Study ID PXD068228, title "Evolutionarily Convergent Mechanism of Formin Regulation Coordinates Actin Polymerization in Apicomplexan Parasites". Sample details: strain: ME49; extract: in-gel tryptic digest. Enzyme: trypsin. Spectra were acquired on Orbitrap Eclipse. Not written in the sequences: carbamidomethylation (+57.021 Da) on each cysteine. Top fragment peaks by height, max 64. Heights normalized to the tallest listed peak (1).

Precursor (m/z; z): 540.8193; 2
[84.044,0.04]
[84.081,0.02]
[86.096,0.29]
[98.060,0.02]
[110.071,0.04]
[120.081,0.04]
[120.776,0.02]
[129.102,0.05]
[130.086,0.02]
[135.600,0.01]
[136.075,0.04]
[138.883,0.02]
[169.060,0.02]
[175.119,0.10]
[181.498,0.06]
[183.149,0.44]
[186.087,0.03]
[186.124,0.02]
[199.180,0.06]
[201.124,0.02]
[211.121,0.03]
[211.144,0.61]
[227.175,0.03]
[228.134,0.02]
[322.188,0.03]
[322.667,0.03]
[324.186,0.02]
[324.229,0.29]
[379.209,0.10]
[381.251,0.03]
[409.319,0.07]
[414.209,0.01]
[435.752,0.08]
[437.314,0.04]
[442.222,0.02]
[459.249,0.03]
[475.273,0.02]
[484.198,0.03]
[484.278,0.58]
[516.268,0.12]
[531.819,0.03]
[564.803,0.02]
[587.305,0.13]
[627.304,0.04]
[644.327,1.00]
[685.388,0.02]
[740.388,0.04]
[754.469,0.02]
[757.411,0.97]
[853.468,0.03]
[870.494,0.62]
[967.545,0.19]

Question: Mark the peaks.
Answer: 644.33 (y6), 757.41 (y7), 870.49 (y8), 211.14 (b2), 484.28 (y9++), 183.15 (a2), 86.10 (immonium L/I), 324.23 (b3), 967.55 (y9), 587.31 (y5), 516.27 (y4), 175.12 (y1), 379.21 (y7++), 435.75 (y8++), 409.32 (a4), 199.18 (internal LL-CO), 120.08 (immonium F), 437.31 (b4), 110.07 (immonium H), 740.39 (y7-NH3), 627.30 (y6-NH3), 381.25 (internal PLLG), 227.18 (internal LL), 186.09 (internal GAG), 322.19 (y2), 853.47 (y8-NH3), 322.67 (y6++), 459.25 (y3), 531.82 (parent-H2O++), 442.22 (y3-NH3)

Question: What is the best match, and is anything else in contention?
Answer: LPLLGAGHFR, firm

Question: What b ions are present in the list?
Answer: b2, b3 and b4.

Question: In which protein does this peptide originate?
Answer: Mitochondrial association factor 1 form a1 (MAF1a1, S8GJB7), residues 370 to 379 (shared; other genes: 1).

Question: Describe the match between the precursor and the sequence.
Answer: Expected m/z 540.8193; deviation 0.0 ppm.

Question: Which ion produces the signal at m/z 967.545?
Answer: The ion observed at m/z 967.545 is y9. It represents the last 9 residues (PLLGAGHFR), charge 1+.